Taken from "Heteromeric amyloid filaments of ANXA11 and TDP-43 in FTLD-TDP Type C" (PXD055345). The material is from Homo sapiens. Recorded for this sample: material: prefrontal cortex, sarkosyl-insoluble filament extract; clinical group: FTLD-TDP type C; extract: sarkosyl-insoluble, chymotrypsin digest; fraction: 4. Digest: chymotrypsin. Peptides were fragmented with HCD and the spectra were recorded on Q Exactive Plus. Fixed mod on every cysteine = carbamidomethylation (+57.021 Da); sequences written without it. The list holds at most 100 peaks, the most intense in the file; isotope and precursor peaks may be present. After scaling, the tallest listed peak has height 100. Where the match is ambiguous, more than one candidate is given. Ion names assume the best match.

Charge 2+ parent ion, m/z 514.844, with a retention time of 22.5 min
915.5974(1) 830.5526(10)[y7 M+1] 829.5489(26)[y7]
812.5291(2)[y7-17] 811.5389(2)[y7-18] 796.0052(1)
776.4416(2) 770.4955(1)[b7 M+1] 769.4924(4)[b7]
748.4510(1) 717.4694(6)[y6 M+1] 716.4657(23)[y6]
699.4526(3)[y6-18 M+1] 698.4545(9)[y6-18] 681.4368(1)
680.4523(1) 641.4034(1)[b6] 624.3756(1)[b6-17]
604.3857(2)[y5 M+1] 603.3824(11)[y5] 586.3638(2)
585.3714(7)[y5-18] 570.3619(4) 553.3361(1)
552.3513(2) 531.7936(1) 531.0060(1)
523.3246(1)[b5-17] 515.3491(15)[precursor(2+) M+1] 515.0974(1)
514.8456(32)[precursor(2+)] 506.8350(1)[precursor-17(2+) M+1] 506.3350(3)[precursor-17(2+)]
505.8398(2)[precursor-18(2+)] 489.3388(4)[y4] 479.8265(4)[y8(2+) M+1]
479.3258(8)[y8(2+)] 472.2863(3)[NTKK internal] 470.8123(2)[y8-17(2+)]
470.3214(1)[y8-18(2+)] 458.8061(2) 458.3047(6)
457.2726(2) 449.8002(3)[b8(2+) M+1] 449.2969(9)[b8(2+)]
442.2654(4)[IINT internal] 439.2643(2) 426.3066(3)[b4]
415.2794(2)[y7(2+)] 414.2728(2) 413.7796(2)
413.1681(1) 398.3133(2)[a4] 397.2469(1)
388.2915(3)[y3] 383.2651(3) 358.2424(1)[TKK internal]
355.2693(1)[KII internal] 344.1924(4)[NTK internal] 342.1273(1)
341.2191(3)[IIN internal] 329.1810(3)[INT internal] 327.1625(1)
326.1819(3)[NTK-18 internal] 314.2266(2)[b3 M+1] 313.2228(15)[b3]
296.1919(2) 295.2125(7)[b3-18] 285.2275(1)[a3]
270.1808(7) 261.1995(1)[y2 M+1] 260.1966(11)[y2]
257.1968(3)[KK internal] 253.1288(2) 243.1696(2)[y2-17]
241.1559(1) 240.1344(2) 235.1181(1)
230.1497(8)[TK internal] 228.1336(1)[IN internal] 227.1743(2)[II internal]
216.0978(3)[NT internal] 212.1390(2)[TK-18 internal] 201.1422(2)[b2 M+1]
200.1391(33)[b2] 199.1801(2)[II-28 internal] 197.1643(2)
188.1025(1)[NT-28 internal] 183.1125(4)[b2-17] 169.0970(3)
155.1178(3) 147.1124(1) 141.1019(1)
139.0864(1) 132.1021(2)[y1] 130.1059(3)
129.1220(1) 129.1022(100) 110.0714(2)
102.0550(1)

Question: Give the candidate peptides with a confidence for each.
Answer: AKIINTKKL
Reliability: 99%

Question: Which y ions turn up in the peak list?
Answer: y1, y2, y3, y4, y5, y6, y7 and y8.